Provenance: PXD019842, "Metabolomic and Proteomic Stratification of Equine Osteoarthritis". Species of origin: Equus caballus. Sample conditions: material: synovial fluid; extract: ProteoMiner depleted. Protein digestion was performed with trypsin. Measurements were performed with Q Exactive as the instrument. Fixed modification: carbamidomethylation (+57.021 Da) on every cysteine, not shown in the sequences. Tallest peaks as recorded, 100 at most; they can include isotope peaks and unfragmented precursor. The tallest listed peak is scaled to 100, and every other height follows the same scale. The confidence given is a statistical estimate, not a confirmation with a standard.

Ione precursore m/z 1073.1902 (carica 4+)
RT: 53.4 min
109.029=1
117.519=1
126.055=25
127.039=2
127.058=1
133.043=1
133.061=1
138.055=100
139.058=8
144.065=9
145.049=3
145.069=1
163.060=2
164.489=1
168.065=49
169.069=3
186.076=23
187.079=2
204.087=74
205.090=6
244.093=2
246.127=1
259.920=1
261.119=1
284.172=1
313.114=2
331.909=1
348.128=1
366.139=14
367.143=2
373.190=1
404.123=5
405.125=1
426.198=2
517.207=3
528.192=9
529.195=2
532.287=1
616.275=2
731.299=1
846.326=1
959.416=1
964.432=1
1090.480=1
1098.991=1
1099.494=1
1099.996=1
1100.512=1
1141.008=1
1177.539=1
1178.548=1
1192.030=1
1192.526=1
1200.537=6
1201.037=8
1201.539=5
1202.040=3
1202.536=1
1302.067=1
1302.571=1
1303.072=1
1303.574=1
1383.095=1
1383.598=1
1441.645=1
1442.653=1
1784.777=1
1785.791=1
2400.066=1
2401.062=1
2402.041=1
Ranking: {"DQCIVDDITYNVNDTFHK with an N-glycan of about 2093 Da, composition not settled": "90%"}
Ion assignments: 133.043 is immonium C(cam) | 138.055 is HexNAc fragment oxonium | 139.058 is HexNAc fragment oxonium isotope | 144.065 is HexNAc fragment oxonium | 145.069 is HexNAc fragment oxonium isotope | 168.065 is HexNAc-2H2O oxonium | 169.069 is HexNAc-2H2O oxonium isotope | 186.076 is HexNAc-H2O oxonium | 187.079 is HexNAc-H2O oxonium isotope | 204.087 is HexNAc oxonium | 205.090 is HexNAc oxonium isotope | 244.093 is b2 | 366.139 is HexHexNAc oxonium | 367.143 is HexHexNAc oxonium isotope | 373.190 is int CIV | 404.123 is b3 | 405.125 is b3 isotope | 517.207 is b4 | 528.192 is Hex2HexNAc oxonium | 529.195 is Hex2HexNAc oxonium isotope | 532.287 is y4 | 616.275 is b5 | 846.326 is b7 | 1098.991 is Y0++ | 1099.494 is Y0++ isotope | 1099.996 is Y0++ 2nd isotope | 1200.537 is Y1++ | 1201.037 is Y1++ isotope | 1201.539 is Y1++ 2nd isotope | 1202.040 is Y1++ 3rd isotope | 2400.066 is Y1 | 2401.062 is Y1 isotope